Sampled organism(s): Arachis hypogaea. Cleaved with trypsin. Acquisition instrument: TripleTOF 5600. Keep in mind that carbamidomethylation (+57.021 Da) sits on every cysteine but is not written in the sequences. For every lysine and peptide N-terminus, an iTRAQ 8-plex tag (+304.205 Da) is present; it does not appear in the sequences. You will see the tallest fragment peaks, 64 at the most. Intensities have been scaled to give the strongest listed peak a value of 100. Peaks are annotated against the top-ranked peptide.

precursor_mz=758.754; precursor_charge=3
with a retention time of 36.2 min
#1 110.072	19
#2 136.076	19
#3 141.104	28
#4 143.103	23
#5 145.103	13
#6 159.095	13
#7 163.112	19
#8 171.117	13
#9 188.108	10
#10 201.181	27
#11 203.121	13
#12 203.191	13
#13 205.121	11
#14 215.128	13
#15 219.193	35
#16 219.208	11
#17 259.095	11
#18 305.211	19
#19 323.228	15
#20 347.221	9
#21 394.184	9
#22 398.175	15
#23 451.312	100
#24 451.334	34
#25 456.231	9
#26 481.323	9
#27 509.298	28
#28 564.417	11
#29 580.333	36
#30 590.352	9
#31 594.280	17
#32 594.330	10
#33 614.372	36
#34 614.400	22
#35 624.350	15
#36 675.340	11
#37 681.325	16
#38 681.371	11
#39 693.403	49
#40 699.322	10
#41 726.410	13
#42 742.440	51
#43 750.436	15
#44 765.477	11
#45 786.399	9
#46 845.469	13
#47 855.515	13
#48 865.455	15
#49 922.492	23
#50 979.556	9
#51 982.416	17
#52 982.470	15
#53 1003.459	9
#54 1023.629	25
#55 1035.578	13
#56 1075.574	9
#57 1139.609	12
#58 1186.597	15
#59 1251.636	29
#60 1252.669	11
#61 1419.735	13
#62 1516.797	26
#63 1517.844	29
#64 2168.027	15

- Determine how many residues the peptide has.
  It has 16 residues.

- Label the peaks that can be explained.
  451.312: y1 +K
614.372: y2 +Y
742.440: y3 +Q
855.515: y4 +I
1023.629: y6 +PA
509.298: b2 +GF
580.333: b3 +A
750.436: b5 +IG
865.455: b6 +N(+0.98)
922.492: b7 +G
1035.578: b8 +L
1251.636: b10 +TD
1419.735: b12 +PA
136.076: Y immonium
305.211: intact tag

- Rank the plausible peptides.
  {"GFAIGN(+0.98)GLTDPAIQYK": "very strong"}

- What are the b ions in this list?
  b2, b3, b5, b6, b7, b8, b10 and b12.

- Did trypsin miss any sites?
  No, none.

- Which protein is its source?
  Carboxypeptidase (Ahy_A02g007846, A0A445EDI6), residues 256 to 271; the same sequence is also encoded elsewhere (other genes: 1).